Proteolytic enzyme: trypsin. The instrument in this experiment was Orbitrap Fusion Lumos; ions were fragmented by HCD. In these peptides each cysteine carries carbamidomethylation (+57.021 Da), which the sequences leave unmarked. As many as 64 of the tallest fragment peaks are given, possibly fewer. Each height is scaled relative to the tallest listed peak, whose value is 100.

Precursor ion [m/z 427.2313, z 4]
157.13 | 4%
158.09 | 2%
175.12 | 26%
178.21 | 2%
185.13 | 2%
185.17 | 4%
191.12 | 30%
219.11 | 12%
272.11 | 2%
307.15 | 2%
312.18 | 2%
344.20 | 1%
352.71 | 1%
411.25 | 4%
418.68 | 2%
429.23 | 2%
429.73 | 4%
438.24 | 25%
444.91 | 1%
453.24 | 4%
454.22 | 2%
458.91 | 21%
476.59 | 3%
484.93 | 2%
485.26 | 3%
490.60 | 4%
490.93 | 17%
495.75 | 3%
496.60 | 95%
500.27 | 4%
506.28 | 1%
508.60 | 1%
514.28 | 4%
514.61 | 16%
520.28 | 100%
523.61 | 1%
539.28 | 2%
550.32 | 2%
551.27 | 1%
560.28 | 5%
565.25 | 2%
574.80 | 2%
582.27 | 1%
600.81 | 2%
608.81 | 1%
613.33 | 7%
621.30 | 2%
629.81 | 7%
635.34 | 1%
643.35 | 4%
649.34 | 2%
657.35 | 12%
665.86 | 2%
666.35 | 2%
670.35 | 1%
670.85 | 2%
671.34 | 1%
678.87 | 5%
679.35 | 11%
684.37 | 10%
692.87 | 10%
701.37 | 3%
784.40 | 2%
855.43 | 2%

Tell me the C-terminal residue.
Arginine (R)

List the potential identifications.
FALVREDGGGHRVHR
Est. probability: 99%

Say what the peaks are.
157.13 (internal AL-CO), 158.09 (y1-NH3), 175.12 (y1), 185.13 (internal AL), 191.12 (a2), 219.11 (b2), 312.18 (y2), 344.20 (y5-NH3^2+), 352.71 (y5^2+), 411.25 (y3), 429.73 (y8-NH3^2+), 438.24 (y8^2+), 458.91 (y12^3+), 495.75 (y9^2+), 496.60 (y13^3+), 520.28 (y14^3+), 550.32 (y4-NH3), 551.27 (y10-H2O^2+), 560.28 (y10^2+), 629.81 (y11-NH3^2+), 679.35 (y12-NH3^2+)